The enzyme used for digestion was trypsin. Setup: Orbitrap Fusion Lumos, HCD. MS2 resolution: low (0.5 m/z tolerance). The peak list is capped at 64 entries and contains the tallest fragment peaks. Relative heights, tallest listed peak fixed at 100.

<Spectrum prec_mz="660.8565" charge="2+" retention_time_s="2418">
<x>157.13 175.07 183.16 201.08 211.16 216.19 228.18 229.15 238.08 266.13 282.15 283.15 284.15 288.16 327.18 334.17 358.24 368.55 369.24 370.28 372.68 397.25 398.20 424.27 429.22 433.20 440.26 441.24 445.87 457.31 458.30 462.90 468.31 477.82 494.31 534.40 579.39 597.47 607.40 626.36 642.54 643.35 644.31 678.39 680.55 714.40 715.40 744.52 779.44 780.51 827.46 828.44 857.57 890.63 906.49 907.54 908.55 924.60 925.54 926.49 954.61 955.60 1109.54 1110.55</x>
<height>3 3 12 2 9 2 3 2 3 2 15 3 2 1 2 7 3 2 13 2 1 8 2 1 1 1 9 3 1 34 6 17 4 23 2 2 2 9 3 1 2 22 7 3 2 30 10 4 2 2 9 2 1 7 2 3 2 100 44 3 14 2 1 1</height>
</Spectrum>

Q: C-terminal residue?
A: Arginine, R.

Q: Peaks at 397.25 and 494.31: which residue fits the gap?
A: A residue mass of 97.05, that of proline (P), matches the observed gap of 97.06.

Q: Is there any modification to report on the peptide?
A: Yes, namely cyclisation to pyroglutamate on the N-terminus.

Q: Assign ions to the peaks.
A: 175.07 y(1); 457.31 y(4); 643.35 y(5); 714.40 y(6); 827.46 y(7); 924.60 y(8); 462.90 y(8)^2+; 397.25 b(4); 494.31 b(5); 607.40 b(6); 678.39 b(7); 157.13 y(1)-H2O; 440.26 y(4)-NH3; 907.54 y(8)-NH3; 266.13 b(3)-H2O; 369.24 a(4); 398.20 b(4) iso1; 441.24 y(4)-NH3 iso1; 458.30 y(4) iso1; 644.31 y(5) iso1; 715.40 y(6) iso1; 828.44 y(7) iso1; 908.55 y(8)-NH3 iso1; 925.54 y(8) iso1

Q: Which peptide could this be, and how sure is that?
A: (pyro)-QTAIPLAWPANR
Confidence: 99%
Next best: n/a

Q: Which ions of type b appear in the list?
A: b4, b5, b6 and b7.

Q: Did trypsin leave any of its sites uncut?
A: Zero.